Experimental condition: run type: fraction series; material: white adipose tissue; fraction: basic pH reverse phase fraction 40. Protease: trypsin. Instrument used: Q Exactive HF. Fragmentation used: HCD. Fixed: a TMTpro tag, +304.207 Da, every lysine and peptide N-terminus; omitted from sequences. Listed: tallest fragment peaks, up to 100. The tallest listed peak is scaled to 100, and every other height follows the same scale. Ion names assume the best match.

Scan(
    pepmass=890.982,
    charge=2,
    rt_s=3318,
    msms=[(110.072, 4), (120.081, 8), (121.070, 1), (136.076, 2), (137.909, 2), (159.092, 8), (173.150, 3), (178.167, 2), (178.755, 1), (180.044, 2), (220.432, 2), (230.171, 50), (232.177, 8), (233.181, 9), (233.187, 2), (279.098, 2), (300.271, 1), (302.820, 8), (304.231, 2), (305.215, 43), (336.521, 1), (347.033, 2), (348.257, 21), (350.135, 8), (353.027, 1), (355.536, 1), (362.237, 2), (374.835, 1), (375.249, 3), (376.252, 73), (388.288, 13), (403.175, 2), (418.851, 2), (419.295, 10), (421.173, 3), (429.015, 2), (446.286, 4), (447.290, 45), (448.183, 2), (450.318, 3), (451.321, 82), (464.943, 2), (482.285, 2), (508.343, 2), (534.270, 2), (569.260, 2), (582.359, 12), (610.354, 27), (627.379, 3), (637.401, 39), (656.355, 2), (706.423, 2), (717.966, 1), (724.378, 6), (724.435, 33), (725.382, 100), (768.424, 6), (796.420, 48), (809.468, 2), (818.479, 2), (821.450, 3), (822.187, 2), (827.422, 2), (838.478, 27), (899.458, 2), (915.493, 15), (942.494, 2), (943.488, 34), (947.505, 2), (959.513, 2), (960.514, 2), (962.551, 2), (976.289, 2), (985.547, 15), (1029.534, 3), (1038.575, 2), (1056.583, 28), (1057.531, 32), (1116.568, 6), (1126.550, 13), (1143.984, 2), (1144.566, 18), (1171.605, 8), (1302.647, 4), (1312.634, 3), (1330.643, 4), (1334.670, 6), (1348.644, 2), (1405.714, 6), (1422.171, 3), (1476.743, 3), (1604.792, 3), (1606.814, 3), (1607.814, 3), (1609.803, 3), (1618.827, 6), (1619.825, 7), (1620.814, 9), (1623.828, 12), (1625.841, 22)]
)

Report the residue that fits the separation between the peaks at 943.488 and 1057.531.
A gap of 114.043 fits asparagine (N), residue mass 114.043.

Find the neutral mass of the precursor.
1779.949 Da, obtained as 2 × (m/z − 1.00728).

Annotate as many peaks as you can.
- 451.321: y1
- 637.401: y2
- 724.435: y3
- 838.478: y4
- 985.547: y5
- 1056.583: y6
- 1171.605: y7
- 1334.670: y8
- 1405.714: y9
- 376.252: b1
- 447.290: b2
- 610.354: b3
- 725.382: b4
- 796.420: b5
- 943.488: b6
- 1057.531: b7
- 1144.566: b8
- 1330.643: b9
- 706.423: y3-H2O
- 821.450: y4-NH3
- 1038.575: y6-H2O
- 1126.550: b8-H2O
- 1312.634: b9-H2O
- 348.257: a1
- 419.295: a2
- 582.359: a3
- 768.424: a5
- 915.493: a6
- 1029.534: a7
- 1116.568: a8
- 1302.647: a9
- 279.098: int YD
- 350.135: int AYD
- 421.173: int AYDA
- 448.183: int DAFN
- 120.081: imm F
- 136.076: imm Y
- 159.092: imm W
- 305.215: cleaved tag

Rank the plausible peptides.
1. AAYDAFNSWK, probability 0.99

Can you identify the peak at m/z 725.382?
Ion b4 is the peak at m/z 725.382: the first 4 residues (AAYD), charge 1+.

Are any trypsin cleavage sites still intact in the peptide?
None were missed.